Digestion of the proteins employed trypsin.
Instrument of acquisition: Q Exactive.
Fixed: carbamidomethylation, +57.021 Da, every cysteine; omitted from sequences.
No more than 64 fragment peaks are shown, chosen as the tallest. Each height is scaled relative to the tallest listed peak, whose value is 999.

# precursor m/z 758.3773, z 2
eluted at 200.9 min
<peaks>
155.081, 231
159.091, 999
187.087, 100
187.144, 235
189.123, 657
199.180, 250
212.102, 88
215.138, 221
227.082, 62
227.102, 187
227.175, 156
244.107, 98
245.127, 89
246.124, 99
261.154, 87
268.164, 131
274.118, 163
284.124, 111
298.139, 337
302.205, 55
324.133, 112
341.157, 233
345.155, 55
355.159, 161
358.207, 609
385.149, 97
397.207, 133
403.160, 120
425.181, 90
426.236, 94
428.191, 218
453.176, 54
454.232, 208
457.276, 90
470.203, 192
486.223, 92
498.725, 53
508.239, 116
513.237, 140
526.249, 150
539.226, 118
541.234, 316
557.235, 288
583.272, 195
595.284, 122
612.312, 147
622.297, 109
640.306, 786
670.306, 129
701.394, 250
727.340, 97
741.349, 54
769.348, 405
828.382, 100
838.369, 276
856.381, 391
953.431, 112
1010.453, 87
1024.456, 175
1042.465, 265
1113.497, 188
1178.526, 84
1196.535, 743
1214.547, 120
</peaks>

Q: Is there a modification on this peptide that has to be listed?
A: No.

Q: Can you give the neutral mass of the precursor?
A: Multiplying (m/z − 1.00728) by 2 gives a neutral mass of 1514.740 Da.

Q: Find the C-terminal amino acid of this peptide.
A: That is glycine (G).

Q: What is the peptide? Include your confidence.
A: WGPEAVESWATLLG [0.99]

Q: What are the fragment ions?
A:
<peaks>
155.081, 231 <int(GP)>
159.091, 999 <W immonium>
187.087, 100 <?>
187.144, 235 <int(TL-CO)>
189.123, 657 <y2>
199.180, 250 <int(LL-CO)>
212.102, 88 <?>
215.138, 221 <int(TL)>
227.082, 62 <?>
227.102, 187 <int(PE)>
227.175, 156 <int(LL)>
244.107, 98 <b2>
245.127, 89 <?>
246.124, 99 <int(SW-CO)>
261.154, 87 <?>
268.164, 131 <?>
274.118, 163 <int(SW)>
284.124, 111 <int(GPE)>
298.139, 337 <int(PEA)>
302.205, 55 <y3>
324.133, 112 <?>
341.157, 233 <b3>
345.155, 55 <int(SWA)>
355.159, 161 <int(GPEA)>
358.207, 609 <?>
385.149, 97 <int(ESW-H2O)>
397.207, 133 <int(PEAV)>
403.160, 120 <int(ESW)>
425.181, 90 <?>
426.236, 94 <?>
428.191, 218 <?>
453.176, 54 <?>
454.232, 208 <?>
457.276, 90 <?>
470.203, 192 <b4>
486.223, 92 <?>
498.725, 53 <?>
508.239, 116 <?>
513.237, 140 <?>
526.249, 150 <int(PEAVE)>
539.226, 118 <?>
541.234, 316 <b5>
557.235, 288 <?>
583.272, 195 <?>
595.284, 122 <?>
612.312, 147 <a6>
622.297, 109 <b6-H2O>
640.306, 786 <b6>
670.306, 129 <?>
701.394, 250 <?>
727.340, 97 <?>
741.349, 54 <?>
769.348, 405 <b7>
828.382, 100 <a8>
838.369, 276 <b8-H2O>
856.381, 391 <b8>
953.431, 112 <?>
1010.453, 87 <?>
1024.456, 175 <b9-H2O>
1042.465, 265 <b9>
1113.497, 188 <b10>
1178.526, 84 <?>
1196.535, 743 <b11-H2O>
1214.547, 120 <b11>
</peaks>

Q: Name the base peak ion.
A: You are looking at W immonium at m/z 159.091, which corresponds to the immonium ion of tryptophan.